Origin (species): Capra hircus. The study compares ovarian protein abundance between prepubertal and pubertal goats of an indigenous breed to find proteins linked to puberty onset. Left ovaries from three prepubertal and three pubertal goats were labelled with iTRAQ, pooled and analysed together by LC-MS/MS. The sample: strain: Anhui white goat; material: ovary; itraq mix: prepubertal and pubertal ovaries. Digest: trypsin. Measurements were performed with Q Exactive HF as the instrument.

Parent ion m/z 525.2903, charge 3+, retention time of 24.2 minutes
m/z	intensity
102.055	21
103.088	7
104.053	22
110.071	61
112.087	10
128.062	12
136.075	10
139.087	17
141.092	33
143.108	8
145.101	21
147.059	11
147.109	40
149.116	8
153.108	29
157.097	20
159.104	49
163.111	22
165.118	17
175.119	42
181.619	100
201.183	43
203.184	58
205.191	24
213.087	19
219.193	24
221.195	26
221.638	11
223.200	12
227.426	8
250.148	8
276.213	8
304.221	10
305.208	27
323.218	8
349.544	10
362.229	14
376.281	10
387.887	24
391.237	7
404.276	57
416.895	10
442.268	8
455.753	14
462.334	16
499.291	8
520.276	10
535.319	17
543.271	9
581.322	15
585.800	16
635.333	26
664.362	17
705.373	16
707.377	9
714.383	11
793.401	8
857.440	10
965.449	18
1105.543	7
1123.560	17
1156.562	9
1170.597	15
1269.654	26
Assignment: [+304.2054]-VMEEC[+71.0371]K[+304.2054]R
Conf.: fairly confident
Other possibilities: nothing close
Mods: an iTRAQ 8-plex tag on the N-terminus, propionamide on C5 and an iTRAQ 8-plex tag on K6 | Molecular formula: C52[13C]14H116N18[15N]2O19S2 | Matched intensity: 21% | Backbone bonds with an ion: 5 of 6 | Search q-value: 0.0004 | Measured neutral mass: 1572.849 Da | Stretches of unproven order: C5-K6
What each peak is: y1 = 175.119, y3 2+ = 391.237, y4 2+ = 455.753, y5 2+ = 520.276, y6 = 1170.597, y6 2+ = 585.800, b1 = 404.276, b2 = 535.319, b3 = 664.362, b4 = 793.401, a1 = 376.281, imm E = 102.055, imm M = 104.053, imm R-NH3 = 112.087